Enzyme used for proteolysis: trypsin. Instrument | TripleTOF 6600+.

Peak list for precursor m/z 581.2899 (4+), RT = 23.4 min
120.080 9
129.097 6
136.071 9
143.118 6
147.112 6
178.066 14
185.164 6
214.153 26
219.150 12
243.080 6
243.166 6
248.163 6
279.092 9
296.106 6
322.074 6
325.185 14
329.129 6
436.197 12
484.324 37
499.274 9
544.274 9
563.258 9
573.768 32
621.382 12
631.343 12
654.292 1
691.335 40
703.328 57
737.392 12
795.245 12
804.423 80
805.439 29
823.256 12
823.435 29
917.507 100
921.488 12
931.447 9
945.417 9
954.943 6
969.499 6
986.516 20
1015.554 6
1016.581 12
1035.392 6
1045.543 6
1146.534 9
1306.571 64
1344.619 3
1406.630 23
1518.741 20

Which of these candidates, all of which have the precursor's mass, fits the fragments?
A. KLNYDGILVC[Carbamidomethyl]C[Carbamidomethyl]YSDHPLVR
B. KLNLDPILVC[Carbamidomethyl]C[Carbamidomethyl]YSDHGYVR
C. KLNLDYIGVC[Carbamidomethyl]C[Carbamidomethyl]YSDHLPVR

KLNYDGILVC[Carbamidomethyl]C[Carbamidomethyl]YSDHPLVR (A). Per candidate, the matched b and y ions number 14 for A, 1 for B and 11 for C.

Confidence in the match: very high
Fragment assignments:
ion	m/z
y4	484.324
y5	621.382
y7	823.435
y8	986.516
y9	1146.534
y9++	573.768
y10	1306.571
y10+++	436.197
y11++	703.328
y12	1518.741
b6	691.335
b7	804.423
b8	917.507
b9	1016.581
y7-H2O	805.439